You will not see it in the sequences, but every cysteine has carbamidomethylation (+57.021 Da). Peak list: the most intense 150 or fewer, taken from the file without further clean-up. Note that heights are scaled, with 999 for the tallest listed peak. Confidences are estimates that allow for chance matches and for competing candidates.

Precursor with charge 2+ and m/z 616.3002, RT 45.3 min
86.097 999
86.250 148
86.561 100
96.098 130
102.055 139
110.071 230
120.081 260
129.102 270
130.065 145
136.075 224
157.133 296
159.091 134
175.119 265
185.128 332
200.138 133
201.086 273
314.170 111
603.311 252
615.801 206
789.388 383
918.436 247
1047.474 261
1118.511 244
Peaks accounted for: {"175.119": "y1 +R", "603.311": "y5", "789.388": "y6 +W", "918.436": "y7 +E", "1047.474": "y8 +E", "1118.511": "y9 +A", "185.128": "b2 +IA", "314.170": "b3 +E", "157.133": "a2", "201.086": "internal-AE", "86.097": "imm L/I", "102.055": "imm E", "159.091": "imm W"}
Match: IAEEWEEVAR - almost certain
Chemical formula: C54H82N14O19
Calculated monoisotopic mass: 1230.5881 Da
Species: Aspergillus brasiliensis
Stretches of unproven order: E6-A9

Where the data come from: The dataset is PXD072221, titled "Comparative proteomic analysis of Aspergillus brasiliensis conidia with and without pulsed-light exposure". The sample was taken from Aspergillus brasiliensis CBS 101740. Sample details: strain: CBS 101740; material: conidia; treatment: pulsed light; dose: 1.24 J/cm2. Digestion of the proteins employed trypsin. These spectra were measured on Q Exactive HF.